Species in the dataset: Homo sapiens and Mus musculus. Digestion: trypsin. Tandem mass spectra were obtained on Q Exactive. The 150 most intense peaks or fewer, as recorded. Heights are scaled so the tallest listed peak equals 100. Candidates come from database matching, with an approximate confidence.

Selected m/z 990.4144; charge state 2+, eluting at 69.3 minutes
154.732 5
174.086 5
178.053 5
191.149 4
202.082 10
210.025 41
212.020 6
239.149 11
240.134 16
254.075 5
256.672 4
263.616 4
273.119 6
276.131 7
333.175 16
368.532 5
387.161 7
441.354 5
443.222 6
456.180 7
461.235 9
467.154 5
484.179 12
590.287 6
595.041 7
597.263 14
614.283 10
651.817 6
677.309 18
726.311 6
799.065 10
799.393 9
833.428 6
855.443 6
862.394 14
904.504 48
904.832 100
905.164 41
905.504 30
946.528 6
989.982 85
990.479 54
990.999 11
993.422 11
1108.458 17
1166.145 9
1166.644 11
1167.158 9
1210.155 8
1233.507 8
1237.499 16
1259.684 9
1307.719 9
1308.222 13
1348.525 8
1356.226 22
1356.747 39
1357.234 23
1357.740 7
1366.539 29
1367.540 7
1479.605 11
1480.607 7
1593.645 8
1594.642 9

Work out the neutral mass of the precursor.
1978.814 Da, i.e. (m/z − 1.00728) × 2.

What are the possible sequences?
NSGQNLEEDMGQSEQKAD (99%)

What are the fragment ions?
1366.539 [y12] | 677.309 [y6] | 1108.458 [y10] | 333.175 [y3] | 1237.499 [y11] | 597.263 [b6-NH3] | 862.394 [y8] | 484.179 [b5-NH3] | 1479.605 [y13] | 993.422 [y9] | 614.283 [b6] | 202.082 [b2] | 461.235 [y4] | 1594.642 [y14 isotope] | 1348.525 [y12-H2O] | 1593.645 [y14] | 1367.540 [y12 isotope] | 1480.607 [y13 isotope] | 387.161 [b4] | 443.222 [y4-H2O] | 726.311 [b7-NH3] | 273.119 [int SGQ] | 590.287 [y5] | 174.086 [a2]

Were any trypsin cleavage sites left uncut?
Yes, 1: after K16.

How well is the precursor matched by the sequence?
Calculation gives m/z 990.4160, hence an error of -1.6 ppm.

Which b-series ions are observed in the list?
b2, b4 and b6.